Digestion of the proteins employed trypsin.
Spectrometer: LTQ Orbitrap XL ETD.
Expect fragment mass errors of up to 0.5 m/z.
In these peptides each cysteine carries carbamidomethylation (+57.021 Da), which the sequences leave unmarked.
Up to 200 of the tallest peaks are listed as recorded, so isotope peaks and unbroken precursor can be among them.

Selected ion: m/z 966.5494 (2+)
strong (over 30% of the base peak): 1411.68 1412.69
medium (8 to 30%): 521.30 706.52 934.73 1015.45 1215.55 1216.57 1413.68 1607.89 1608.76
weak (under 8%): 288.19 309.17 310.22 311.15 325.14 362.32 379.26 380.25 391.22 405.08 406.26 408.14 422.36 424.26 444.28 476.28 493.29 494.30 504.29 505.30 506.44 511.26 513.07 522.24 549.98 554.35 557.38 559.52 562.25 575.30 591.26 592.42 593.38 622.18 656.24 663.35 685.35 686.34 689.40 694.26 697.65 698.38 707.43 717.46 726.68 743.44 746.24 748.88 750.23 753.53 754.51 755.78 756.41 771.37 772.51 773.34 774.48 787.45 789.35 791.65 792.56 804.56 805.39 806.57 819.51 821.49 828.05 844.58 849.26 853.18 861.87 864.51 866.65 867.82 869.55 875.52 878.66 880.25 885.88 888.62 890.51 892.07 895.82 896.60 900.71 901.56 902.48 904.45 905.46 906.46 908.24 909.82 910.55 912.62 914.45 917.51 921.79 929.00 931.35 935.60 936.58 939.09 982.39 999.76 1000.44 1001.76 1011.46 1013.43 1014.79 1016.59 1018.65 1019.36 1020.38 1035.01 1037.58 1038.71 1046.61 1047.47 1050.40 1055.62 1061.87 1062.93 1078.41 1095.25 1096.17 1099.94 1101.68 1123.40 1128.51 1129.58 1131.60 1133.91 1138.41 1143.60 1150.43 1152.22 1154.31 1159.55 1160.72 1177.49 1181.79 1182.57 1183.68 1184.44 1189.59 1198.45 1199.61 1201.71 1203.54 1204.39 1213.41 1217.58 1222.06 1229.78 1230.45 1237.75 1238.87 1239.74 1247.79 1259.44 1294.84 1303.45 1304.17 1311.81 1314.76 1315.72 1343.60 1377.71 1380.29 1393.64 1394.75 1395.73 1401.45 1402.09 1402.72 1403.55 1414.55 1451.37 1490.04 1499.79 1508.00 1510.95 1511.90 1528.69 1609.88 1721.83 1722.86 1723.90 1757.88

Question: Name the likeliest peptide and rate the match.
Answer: LPNPVPVSLNESQLGVLR 0.99

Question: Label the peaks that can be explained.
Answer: y4 = 444.28, a5 = 493.29, b5-17 = 504.29, b5-17 isotope = 505.30, b5 = 521.30, b5 isotope = 522.24, y13(2+) = 706.52, b7 = 717.46, y7 = 772.51, y7 isotope = 773.34, y8 = 901.56, y8 isotope = 902.48, y9 = 1015.45, y9 isotope = 1016.59, y10 = 1128.51, y10 isotope = 1129.58, y11 = 1215.55, y11 isotope = 1216.57, y12 = 1314.76, y12 isotope = 1315.72, y13-18 = 1393.64, y13-18 isotope = 1394.75, y13 = 1411.68, y13 isotope = 1412.69, b15-17 = 1528.69, y15 = 1607.89, y15 isotope = 1608.76, y16 = 1721.83, y16 isotope = 1722.86